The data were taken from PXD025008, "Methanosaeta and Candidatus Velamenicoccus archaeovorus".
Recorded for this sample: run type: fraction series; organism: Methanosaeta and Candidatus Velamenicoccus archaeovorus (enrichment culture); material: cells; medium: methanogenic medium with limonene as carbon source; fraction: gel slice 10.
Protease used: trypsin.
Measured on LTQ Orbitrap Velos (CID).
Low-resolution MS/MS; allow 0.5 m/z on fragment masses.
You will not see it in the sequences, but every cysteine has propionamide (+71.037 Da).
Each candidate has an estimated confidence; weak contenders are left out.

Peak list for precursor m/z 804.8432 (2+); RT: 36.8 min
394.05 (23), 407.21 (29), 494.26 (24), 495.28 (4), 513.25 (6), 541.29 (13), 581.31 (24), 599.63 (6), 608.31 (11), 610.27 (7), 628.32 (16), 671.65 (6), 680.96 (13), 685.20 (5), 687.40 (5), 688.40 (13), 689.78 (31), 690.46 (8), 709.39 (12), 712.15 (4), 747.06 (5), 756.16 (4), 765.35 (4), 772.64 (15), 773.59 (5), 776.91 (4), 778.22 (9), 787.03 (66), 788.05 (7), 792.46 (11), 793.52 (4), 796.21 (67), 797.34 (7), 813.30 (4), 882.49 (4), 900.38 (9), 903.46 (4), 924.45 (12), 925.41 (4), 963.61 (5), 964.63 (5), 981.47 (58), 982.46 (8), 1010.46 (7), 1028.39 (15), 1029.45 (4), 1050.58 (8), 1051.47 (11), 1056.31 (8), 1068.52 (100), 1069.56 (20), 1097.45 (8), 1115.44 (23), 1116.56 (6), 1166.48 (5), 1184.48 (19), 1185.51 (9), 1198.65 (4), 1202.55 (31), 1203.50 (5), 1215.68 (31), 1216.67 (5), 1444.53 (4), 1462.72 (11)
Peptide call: DDYFSGQSQSSPYK (99%)
Mass error: -1.3 ppm | Residues the ladder does not order: P12-Y13
Annotated peaks:
394.05  b3
407.21  y3
494.26  y4
495.28  y4 13C
513.25  a4
541.29  b4
581.31  y5
608.31  y11^2
610.27  b5-H2O
628.32  b5
680.96  y12-H2O^2
685.20  b6
689.78  y12^2
709.39  y6
813.30  b7
882.49  b8-H2O
900.38  b8
924.45  y8
925.41  y8 13C
963.61  y9-H2O
981.47  y9
982.46  y9 13C
1010.46  b9-H2O
1028.39  b9
1029.45  b9 13C
1050.58  y10-H2O
1051.47  y10-NH3
1068.52  y10
1069.56  y10 13C
1097.45  b10-H2O
1115.44  b10
1116.56  b10 13C
1184.48  b11-H2O
1185.51  b11-H2O 13C
1198.65  y11-NH3
1202.55  b11
1203.50  b11 13C
1215.68  y11
1216.67  y11 13C
1444.53  b13-H2O
1462.72  b13